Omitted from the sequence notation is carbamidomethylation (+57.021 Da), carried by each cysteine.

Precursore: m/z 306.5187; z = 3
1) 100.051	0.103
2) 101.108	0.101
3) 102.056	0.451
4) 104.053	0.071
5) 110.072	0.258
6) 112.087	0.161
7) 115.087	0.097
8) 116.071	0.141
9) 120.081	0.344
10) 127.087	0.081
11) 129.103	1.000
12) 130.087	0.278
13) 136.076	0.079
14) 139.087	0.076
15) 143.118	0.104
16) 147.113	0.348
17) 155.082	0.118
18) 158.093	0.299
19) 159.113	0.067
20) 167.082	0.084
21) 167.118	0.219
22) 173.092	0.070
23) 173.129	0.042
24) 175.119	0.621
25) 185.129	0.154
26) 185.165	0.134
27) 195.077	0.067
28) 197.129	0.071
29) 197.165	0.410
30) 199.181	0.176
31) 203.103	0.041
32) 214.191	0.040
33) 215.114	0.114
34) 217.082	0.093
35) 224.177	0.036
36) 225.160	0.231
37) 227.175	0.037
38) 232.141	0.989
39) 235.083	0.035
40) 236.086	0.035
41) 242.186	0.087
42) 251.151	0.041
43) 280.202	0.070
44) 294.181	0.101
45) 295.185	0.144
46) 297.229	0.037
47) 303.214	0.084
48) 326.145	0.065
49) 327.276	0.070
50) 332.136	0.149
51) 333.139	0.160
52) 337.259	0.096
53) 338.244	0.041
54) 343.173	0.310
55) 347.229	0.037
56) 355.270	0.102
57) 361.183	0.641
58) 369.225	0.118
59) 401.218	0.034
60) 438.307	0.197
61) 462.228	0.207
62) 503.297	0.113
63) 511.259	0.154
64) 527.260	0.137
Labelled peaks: 101.108 (a1), 102.056 (imm(E)), 112.087 (imm(R-NH3)), 158.093 (y1-NH3), 175.119 (y1), 214.191 (a2), 215.114 (y2-NH3), 224.177 (b2-H2O), 225.160 (b2-NH3), 232.141 (y2), 242.186 (b2), 327.276 (a3), 337.259 (b3-H2O), 338.244 (b3-NH3), 343.173 (y3-H2O), 355.270 (b3), 361.183 (y3), 438.307 (b4-H2O), 462.228 (y4)
Candidate sequences:
#1 KILTTEGR	very strong, 99%
Mods: none
Molecular formula: C39H72N12O13
Monoisotopic mass: 916.5342 Da
Precursor error: +0.1 ppm
Share of listed intensity explained: 43%
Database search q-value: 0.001
Taxon: Homo sapiens
Observed mass: 916.534 Da
Residues the ladder does not order: K1-I2

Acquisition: The sample analysed here came from Homo sapiens. Recorded for this sample: strain: HEK293T; material: cell lysate; genotype: transient expression of GFP-TLNRD1; treatment: GFP-TLNRD1 bait; medium: DMEM with 10% fetal bovine serum; extract: GFP-Trap pulldown. Proteolysis: trypsin. Instrument = Orbitrap Fusion Lumos; fragmentation = HCD.